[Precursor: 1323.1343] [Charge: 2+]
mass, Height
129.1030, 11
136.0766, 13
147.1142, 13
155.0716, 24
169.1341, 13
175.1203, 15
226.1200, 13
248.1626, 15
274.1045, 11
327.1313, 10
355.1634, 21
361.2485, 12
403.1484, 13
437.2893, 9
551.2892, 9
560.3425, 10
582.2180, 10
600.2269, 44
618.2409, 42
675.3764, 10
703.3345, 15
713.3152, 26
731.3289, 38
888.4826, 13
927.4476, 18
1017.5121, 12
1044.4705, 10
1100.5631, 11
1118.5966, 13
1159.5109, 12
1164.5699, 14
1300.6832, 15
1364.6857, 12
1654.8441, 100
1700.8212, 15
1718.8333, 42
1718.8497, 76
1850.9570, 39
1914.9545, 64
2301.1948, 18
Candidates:
1. TGDESGALPVPQESIM(ox)ENVDQAITK (99%)
Modifications: oxidation on M16; Chemical formula: C110H181N29O44S; Precursor error: +0.1 ppm; Matched intensity: 75%; Bonds covered: 14 of 24; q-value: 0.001; Organism: Homo sapiens; Observed mass: 2644.254 Da
Peak annotations: 1654.8441 is y_15-CH4SO+, 1914.9545 is y_17+, 600.2269 is b_7-H2O+, 1718.8333 is y_15+, 618.2409 is b_7+, 1850.9570 is y_17-CH4SO+, 731.3289 is b_8+, 713.3152 is b_8-H2O+, 355.1634 is internal PQE, 927.4476 is b_10+, 1300.6832 is y_12-CH4SO+, 703.3345 is a_8+, 248.1626 is y_2+, 1700.8212 is y_15-H2O+, 1164.5699 is y_10+, 147.1142 is y_1+, 403.1484 is b_4+, 888.4826 is y_8+, 226.1200 is internal PQ, 1017.5121 is y_9+, 1364.6857 is y_12+, 361.2485 is y_3+, 1100.5631 is y_10-CH4SO+, 274.1045 is b_3+, 129.1030 is y_1-H2O+, 560.3425 is y_5+, 675.3764 is y_6+, 551.2892 is internal PVPQE

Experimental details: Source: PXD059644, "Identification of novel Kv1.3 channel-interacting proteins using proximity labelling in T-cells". Taxon: Homo sapiens. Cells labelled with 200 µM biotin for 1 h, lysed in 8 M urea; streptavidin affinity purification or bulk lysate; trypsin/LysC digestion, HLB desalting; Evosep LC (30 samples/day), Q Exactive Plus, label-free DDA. Experimental condition: strain: Jurkat clone E6-1; material: cells; medium: RPMI-1640 with 10% FBS. Protease for the digest: trypsin. Note that fragments of known charge are reported as if singly charged.